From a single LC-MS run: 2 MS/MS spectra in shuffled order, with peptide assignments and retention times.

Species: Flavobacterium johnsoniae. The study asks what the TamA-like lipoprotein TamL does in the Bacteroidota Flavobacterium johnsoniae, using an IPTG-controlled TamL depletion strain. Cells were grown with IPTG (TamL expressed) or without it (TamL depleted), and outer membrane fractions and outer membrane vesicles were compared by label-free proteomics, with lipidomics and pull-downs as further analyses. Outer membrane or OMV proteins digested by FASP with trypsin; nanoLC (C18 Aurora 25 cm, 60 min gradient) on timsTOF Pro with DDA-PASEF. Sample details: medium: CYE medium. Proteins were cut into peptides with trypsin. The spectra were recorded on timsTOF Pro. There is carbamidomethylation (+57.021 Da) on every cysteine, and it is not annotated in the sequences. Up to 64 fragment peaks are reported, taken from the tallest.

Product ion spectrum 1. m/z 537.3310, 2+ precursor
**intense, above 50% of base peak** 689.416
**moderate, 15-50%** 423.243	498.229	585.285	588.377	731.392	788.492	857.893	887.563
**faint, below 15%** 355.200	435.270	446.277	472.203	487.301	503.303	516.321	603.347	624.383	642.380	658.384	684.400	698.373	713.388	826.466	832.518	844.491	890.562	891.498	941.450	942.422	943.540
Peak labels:
| m/z | ion |
|---|---|
| 588.377 | y6 |
| 658.384 | b7 |
| 788.492 | y8 |
| 887.563 | y9 |
Sequence: SVVVTTALGVK
Estimated confidence: almost certain, 99%
Lower-ranked matches: n/a
RT (min): 50.8

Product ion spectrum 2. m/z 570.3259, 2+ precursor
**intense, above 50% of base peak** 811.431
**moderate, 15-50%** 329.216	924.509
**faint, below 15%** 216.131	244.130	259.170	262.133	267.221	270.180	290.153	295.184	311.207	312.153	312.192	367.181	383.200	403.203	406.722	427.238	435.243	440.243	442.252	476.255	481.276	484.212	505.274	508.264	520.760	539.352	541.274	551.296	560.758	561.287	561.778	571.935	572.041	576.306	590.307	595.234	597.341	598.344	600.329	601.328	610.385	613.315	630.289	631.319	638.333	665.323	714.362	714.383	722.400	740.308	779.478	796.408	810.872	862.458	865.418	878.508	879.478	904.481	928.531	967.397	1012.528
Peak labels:
| m/z | ion |
|---|---|
| 216.131 | b2 |
| 244.130 | y2-H2O |
| 311.207 | b3-H2O |
| 312.192 | b3-NH3 |
| 329.216 | b3 |
| 597.341 | b6 |
| 600.329 | y6 |
| 714.383 | y7 |
| 811.431 | y8 |
| 878.508 | b9 |
| 924.509 | y9 |
Sequence: SKIPNGPIADK
Estimated confidence: almost certain, 99%
Lower-ranked matches: n/a
RT (min): 18.1